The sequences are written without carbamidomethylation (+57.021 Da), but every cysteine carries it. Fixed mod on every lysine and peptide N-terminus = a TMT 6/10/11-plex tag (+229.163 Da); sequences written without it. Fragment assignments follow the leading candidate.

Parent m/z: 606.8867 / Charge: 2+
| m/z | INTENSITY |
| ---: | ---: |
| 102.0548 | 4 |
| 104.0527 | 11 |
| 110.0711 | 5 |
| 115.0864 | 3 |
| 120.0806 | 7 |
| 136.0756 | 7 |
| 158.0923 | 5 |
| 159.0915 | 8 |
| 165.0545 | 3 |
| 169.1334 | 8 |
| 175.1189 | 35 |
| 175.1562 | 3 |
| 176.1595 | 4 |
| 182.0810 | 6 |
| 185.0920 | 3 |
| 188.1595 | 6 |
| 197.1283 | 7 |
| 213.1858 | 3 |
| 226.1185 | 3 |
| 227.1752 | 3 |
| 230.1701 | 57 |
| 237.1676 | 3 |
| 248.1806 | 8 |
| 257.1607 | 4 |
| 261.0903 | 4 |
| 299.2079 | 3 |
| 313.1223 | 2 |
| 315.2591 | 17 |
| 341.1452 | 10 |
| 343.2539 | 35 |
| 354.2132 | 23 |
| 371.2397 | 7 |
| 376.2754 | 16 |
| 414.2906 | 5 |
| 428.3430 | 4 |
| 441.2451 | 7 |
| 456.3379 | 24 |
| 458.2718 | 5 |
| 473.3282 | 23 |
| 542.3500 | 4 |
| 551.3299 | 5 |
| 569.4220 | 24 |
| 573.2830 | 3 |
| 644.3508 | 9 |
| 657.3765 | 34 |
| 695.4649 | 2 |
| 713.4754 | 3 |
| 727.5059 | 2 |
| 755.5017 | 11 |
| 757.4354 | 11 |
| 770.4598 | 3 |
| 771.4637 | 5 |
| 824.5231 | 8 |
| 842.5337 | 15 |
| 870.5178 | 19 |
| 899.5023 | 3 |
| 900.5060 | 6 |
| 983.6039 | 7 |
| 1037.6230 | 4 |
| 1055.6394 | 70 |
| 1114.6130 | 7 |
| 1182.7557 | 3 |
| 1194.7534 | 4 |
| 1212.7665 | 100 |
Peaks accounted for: 175.1189 y1+ +R, 371.2397 y3+ +PV, 458.2718 y4+ +S, 644.3508 y5+ +W, 757.4354 y6+ +I, 870.5178 y7+ +I, 343.2539 b1+ +L, 456.3379 b2+ +I, 569.4220 b3+ +I, 755.5017 b4+ +W, 842.5337 b5+ +S, 158.0923 y1-NH3+, 257.1607 y2-NH3+, 354.2132 y3-NH3+, 441.2451 y4-NH3+, 824.5231 b5-H2O+, 315.2591 a1+, 428.3430 a2+, 727.5059 a4+, 1212.7665 precursor+, 159.0915 immonium W, 230.1701 cleaved tag
Ranking:
1. LIIWSPVR: 99%
Mods: only the fixed ones; Formula: C56[13C]4H98N13[15N]O12; Explained intensity: 57%; Protein match: Glutathione peroxidase 2 (GPX2, P18283)

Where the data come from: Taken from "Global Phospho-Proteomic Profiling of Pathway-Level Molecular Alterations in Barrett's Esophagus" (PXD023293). The origin of the sample is Homo sapiens. Digested with trypsin. Acquisition instrument: Q Exactive HF-X. Fragment m/z values are singly charged equivalents where a charge could be assigned, and as recorded otherwise.